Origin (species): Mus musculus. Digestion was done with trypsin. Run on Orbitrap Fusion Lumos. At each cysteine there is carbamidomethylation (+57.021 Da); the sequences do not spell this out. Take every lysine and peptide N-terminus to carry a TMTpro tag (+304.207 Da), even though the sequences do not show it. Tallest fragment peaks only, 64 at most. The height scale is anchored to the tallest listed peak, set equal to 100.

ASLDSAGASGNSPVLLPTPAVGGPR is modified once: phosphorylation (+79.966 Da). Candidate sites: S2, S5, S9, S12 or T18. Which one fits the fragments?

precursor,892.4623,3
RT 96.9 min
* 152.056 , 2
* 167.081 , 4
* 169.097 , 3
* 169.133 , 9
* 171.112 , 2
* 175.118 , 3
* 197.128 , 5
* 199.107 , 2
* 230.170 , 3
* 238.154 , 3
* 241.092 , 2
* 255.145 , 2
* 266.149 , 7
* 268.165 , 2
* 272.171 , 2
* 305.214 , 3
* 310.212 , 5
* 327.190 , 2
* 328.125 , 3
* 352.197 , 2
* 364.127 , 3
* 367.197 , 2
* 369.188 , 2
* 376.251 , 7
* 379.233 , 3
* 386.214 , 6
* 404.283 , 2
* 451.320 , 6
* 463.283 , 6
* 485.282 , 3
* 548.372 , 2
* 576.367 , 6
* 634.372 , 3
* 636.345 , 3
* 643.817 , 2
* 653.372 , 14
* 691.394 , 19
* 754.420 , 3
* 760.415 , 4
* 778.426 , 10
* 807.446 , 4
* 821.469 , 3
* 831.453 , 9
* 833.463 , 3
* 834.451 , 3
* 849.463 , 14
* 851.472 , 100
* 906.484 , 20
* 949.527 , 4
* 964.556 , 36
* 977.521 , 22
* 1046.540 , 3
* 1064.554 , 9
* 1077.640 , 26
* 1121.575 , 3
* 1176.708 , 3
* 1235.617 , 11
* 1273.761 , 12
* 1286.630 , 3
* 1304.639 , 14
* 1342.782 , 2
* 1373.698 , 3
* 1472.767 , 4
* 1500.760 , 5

There is a fit between b9 at 1064.554, b10 at 1121.575 and b11 at 1235.617 and S12, and none between b9 at 1064.554, b10 at 1121.575 and b11 at 1235.617 and S9. Putting the modification on S12 matches y9 at 851.472, y10 at 964.556 and y11 at 1077.640; putting it on T18 does not. Supporting ion data: b6 at 849.463, b7 at 906.484 and b8 at 977.521. Fit: S12, not S5. It sits on S12: ASLDSAGASGNS[+79.9663]PVLLPTPAVGGPR.

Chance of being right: 0.99
Ion assignments: 175.118 is y1, 272.171 is y2, 386.214 is y4, 485.282 is y5, 653.372 is y7, 327.190 is y7++, 754.420 is y8, 851.472 is y9, 964.556 is y10, 1077.640 is y11, 1176.708 is y12, 1273.761 is y13, 376.251 is b1, 463.283 is b2, 576.367 is b3, 691.394 is b4, 778.426 is b5, 849.463 is b6, 906.484 is b7, 977.521 is b8, 1064.554 is b9, 1121.575 is b10, 1235.617 is b11, 255.145 is y2-NH3, 369.188 is y4-NH3, 636.345 is y7-NH3, 833.463 is y9-H2O, 834.451 is y9-NH3, 1342.782 is y14-H3PO4, 760.415 is b5-H2O, 831.453 is b6-H2O, 1046.540 is b9-H2O, 1304.639 is b12-H3PO4, 1500.760 is b14-H3PO4, 548.372 is a3, 821.469 is a6, 949.527 is a8, 169.097 is internal PA, 169.133 is internal PV-CO, 171.112 is internal AV, 197.128 is internal PV, 199.107 is internal PT, 268.165 is internal PAV, 310.212 is internal PVL, 364.127 is internal S[+79.9663]PV, 367.197 is internal PTPA, 305.214 is whole tag